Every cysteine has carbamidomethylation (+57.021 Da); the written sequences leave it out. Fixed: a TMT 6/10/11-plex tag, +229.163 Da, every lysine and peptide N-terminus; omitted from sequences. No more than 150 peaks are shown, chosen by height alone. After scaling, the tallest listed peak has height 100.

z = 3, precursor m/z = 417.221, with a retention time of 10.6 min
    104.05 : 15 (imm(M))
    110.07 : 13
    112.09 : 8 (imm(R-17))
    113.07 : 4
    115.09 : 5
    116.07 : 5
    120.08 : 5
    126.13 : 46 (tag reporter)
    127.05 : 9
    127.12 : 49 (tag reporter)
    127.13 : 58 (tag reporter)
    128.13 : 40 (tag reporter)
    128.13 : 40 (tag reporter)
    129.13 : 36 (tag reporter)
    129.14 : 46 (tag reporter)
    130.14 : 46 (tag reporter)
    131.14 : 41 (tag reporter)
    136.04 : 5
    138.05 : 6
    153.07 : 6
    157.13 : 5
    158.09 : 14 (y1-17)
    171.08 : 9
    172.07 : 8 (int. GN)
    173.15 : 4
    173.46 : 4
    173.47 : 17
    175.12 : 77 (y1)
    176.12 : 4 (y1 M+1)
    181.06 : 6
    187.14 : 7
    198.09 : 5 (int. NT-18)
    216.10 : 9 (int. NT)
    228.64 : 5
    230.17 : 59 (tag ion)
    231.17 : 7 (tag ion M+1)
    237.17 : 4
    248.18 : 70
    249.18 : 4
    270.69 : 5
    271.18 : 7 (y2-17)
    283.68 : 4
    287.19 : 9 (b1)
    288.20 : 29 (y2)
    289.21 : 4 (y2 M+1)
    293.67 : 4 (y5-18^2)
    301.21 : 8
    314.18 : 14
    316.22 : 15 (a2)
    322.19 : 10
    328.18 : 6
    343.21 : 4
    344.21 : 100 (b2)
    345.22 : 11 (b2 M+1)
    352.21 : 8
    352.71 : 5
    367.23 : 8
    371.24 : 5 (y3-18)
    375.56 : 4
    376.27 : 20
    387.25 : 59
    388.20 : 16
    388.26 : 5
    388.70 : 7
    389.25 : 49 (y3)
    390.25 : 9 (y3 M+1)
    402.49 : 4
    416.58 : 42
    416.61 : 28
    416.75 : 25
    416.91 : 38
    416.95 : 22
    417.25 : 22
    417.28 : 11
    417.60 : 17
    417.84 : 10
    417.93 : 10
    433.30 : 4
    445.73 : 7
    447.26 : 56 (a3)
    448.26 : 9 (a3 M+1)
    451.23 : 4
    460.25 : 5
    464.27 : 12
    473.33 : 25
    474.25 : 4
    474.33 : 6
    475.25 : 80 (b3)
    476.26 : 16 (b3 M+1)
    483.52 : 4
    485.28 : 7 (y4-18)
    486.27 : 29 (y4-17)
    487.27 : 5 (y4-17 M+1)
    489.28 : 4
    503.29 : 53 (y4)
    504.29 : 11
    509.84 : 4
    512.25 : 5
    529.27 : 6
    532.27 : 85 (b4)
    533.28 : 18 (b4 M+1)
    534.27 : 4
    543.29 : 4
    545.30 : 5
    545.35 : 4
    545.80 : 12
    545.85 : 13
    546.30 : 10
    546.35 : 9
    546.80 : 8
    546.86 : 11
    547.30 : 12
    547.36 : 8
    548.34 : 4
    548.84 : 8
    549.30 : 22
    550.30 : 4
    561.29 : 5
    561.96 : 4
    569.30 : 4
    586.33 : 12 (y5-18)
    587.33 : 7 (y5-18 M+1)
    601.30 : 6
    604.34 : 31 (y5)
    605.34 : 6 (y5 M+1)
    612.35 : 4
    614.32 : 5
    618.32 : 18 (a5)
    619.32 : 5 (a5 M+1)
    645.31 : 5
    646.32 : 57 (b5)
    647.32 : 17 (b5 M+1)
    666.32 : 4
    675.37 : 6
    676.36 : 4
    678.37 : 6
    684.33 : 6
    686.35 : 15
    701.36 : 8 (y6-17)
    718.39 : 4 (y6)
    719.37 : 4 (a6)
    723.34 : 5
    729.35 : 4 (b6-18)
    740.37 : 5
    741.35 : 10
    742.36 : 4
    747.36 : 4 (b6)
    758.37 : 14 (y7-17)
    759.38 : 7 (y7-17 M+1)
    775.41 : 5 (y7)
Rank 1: GGMGNTNTLR
Confidence in the match: very strong
Modifications: only the fixed ones
Calculated mass: 1248.6448 Da
Explained intensity: 60%
Cleavages seen: 9 of 9
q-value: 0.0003
Protein: Pyruvate kinase (CTHT_0017880, G0S2N6)
Protein positions: 504-513
Species: Chaetomium thermophilum
Neutral mass: 1248.641 Da
Order not shown by the fragments: none

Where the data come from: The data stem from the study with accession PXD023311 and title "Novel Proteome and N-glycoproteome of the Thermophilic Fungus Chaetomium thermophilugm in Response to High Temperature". The specimen is from Thermochaetoides thermophila. The sample: strain: CGMCC 3.17990; material: mycelium; medium: CCM medium; time: 3 days growth; temperature: 30, 50 and 55 °C mixed in one TMT set; fraction: 13. Proteolytic enzyme: trypsin. Measured on Q Exactive Plus (HCD).